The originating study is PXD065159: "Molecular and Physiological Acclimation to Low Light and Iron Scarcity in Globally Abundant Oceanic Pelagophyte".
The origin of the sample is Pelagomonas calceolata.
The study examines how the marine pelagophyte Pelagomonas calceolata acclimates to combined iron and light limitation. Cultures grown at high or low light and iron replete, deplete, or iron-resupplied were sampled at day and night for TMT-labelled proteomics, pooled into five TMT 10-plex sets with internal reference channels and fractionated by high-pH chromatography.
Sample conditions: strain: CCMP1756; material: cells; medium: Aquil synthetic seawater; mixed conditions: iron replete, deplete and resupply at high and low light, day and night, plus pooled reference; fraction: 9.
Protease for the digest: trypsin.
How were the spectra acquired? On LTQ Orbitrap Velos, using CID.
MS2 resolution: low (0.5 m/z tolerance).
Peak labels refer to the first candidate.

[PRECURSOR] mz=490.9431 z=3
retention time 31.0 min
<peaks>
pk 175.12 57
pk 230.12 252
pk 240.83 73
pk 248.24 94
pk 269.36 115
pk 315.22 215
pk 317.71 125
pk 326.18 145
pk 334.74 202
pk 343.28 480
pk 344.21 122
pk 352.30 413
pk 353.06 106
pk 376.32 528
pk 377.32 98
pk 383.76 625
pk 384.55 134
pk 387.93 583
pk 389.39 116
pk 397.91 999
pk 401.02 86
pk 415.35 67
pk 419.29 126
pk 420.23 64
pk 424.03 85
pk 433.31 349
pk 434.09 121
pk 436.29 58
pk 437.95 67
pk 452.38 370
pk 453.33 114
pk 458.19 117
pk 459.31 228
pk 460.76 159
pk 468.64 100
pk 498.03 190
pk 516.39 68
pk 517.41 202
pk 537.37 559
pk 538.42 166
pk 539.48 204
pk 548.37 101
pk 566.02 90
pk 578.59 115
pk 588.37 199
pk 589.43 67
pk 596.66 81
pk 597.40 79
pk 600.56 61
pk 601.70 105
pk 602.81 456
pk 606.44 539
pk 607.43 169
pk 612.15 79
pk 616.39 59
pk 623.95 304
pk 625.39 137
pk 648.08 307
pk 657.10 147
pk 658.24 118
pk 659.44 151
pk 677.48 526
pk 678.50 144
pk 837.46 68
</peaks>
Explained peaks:
m/z 376.32: y1 +K(tmt)
m/z 606.44: y3 +ET
m/z 677.48: y4 +A
m/z 837.46: y5 +C(cam)
m/z 419.29: y5++
m/z 343.28: b1 +(tmt)-L
m/z 240.83: b2++ +H
m/z 537.37: b3 +G
m/z 269.36: b3++
m/z 317.71: b4++ +P
m/z 397.91: b5++ +C(cam)
m/z 433.31: b6++ +A
m/z 498.03: b7++ +E
m/z 548.37: b8++ +T
m/z 588.37: y3-H2O
m/z 659.44: y4-H2O
m/z 616.39: b4-H2O
m/z 539.48: b8-H2O++
m/z 315.22: a1
m/z 452.38: a2
m/z 377.32: y1 13C
m/z 538.42: b3 13C
m/z 607.43: y3 13C
m/z 678.50: y4 13C
Call: (tmt)-LHGPC(cam)AETK(tmt) [high]
Mods: a TMT 6/10/11-plex tag on the N-terminus, carbamidomethylation on C5 and a TMT 6/10/11-plex tag on K9 | Molecular formula: C58[13C]8H109N15[15N]2O18S | Theoretical neutral mass: 1469.8066 Da | Share of listed intensity explained: 50% | Cleavages seen: 8 of 8 | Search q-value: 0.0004 | Order not fixed by the main ion series: none